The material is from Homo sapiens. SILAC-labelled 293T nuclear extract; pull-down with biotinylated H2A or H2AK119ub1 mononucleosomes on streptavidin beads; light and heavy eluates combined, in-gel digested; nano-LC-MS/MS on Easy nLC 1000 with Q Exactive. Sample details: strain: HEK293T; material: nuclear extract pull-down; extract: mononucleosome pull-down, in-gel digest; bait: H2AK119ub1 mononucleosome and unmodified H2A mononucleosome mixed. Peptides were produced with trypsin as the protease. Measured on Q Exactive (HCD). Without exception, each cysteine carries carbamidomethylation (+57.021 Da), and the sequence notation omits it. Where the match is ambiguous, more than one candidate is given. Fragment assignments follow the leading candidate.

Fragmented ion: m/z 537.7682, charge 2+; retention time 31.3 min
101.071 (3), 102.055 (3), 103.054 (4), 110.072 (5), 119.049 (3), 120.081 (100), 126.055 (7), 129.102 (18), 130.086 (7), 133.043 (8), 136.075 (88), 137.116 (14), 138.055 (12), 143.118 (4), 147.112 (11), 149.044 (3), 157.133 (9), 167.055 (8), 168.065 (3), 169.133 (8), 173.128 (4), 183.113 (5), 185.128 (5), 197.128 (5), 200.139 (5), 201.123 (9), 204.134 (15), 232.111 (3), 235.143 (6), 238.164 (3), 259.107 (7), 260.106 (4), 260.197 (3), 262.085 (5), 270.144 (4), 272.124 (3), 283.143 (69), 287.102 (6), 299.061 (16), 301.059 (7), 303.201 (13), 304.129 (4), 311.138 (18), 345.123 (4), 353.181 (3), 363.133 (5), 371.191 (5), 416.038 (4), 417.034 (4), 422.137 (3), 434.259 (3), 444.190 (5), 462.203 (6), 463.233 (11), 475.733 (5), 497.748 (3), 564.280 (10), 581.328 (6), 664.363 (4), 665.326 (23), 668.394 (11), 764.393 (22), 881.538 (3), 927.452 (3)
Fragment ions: y1+ +K (147.11); y2+ +G (204.13); y3+ +V (303.20); y4+ +C (463.23); y5+ +T (564.28); y6+ +T (665.33); y7+ +V (764.39); y8+ +Y (927.45); b2+ +FY (311.14); y1-H2O+ (129.10); y1-NH3+ (130.09); a2+ (283.14); int(VT-CO) (173.13); int(VT-H2O) (183.11); int(VT) (201.12); int(CV-CO) (232.11); int(CV) (260.11); int(TC) (262.09); int(TTC-H2O) (345.12); int(TTC) (363.13); int(VTTC) (462.20); immonium F (120.08); immonium C(cam) (133.04); immonium Y (136.08)
Peptide call: FYVTTCVGK 0.99
Mods: only the fixed ones
Chemical formula: C49H75N11O14S
Monoisotopic mass: 1073.5216 Da
Matched intensity: 68%
Cleavages seen: 8 of 8
Precursor neutral mass: 1073.522 Da